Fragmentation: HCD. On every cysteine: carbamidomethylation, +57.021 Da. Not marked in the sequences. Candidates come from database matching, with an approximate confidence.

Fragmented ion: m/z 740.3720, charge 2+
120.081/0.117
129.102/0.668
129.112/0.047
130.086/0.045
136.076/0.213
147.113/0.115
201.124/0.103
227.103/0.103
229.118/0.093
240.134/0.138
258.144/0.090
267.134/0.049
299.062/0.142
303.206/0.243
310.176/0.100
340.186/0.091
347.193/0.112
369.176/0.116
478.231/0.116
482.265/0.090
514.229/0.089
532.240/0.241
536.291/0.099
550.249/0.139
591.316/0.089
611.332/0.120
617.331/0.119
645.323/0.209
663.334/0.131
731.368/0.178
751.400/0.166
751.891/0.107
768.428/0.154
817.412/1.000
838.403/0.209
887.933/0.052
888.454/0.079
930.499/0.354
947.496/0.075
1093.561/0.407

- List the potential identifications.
  EEKYLPELMAEK
Confidence: very strong
Next best: none in contention

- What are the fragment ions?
  y1-H2O (129.102), y1-NH3 (130.086), Imm-Y (136.076), y1 (147.113), internal-PE (227.103), y2-H2O (258.144), internal-LPE (340.186), y3 (347.193), b3-H2O (369.176), y4 (478.231), b4-H2O (532.240), b4 (550.249), y5 (591.316), y10++ (611.332), b5-H2O (645.323), b5 (663.334), precursor-H2O++ (731.368), y7 (817.412), y8 (930.499), y9 (1093.561)

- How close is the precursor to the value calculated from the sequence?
  The calculated m/z is 740.3736, so the error is -2.2 ppm.

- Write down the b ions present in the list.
  b4 and b5.

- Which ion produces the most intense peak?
  m/z 817.412 is y7: the last 7 residues (PELMAEK), charge 1+.

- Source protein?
  KH domain-containing, RNA-binding, signal transduction-associated protein 2 (KHDRBS2, Q5VWX1), residues 3 to 14 (other genes whose proteins hold it: 1).